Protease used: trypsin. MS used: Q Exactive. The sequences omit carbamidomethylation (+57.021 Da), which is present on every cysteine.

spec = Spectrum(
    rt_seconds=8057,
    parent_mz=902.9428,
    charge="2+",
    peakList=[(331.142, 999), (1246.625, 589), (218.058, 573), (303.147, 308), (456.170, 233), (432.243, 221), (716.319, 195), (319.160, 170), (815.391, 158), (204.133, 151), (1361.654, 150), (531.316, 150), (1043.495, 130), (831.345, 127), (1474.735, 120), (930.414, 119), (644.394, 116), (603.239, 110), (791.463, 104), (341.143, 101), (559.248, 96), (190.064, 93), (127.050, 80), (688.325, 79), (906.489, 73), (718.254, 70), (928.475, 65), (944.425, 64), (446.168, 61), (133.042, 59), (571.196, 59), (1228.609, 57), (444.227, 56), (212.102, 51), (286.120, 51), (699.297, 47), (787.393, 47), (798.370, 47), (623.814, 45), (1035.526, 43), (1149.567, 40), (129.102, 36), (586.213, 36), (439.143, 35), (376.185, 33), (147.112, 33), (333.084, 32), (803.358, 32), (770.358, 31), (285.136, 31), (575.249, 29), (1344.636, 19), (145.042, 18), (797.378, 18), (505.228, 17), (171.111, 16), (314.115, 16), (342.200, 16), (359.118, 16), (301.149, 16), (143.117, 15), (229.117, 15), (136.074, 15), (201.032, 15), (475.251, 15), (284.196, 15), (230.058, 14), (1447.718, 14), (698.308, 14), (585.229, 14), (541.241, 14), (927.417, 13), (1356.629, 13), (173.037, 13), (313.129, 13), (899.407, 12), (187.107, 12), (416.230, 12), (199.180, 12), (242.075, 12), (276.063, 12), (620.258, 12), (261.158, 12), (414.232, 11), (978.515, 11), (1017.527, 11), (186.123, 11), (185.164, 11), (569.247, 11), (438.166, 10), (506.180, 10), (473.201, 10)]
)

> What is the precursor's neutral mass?
Multiplying (m/z − 1.00728) by 2 gives a neutral mass of 1803.871 Da.

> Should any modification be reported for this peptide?
No modification to report.

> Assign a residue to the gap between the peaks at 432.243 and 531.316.
The distance between the peaks is 99.073, which fits the residue mass of valine (V), 99.068.

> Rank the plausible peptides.
CGILDPNEDFLVIDGK
Confidence: firm, 99%
Next best: n/a

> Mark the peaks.
331.142  b3
1246.625  y11
218.058  b2
303.147  a3
456.170  int(DPNE)
432.243  y4
716.319  int(PNEDFL)
319.160  y3
204.133  y2
1361.654  y12
531.316  y5
1474.735  y13
644.394  y6
603.239  int(PNEDF)
791.463  y7
341.143  int(PNE)
559.248  b5
190.064  a2
906.489  y8
133.042  a1
1228.609  y11-H2O
444.227  b4
212.102  int(PN)
623.814  y11++
1035.526  y9
1149.567  y10
129.102  y1-H2O
376.185  int(DFL)
147.112  y1
1344.636  y12-NH3
505.228  int(EDFL)
171.111  int(GI)
342.200  int(ILD)
359.118  int(NED)
301.149  y3-H2O
143.117  int(GI-CO)
229.117  int(LD)
475.251  int(DFLV)
284.196  int(GIL)
541.241  b5-H2O
313.129  b3-H2O
187.107  y2-NH3
416.230  a4
261.158  int(FL)
414.232  y4-H2O
1017.527  y9-H2O
186.123  y2-H2O

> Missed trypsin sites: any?
None present.

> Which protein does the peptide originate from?
Calcium-transporting ATPase (MEDL_42042, A0A8S3TCB2), residues 740 to 755.

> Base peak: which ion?
Peak m/z 331.142 -> b3: the first 3 residues (CGI), charge 1+.

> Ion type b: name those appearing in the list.
b2, b3, b4 and b5.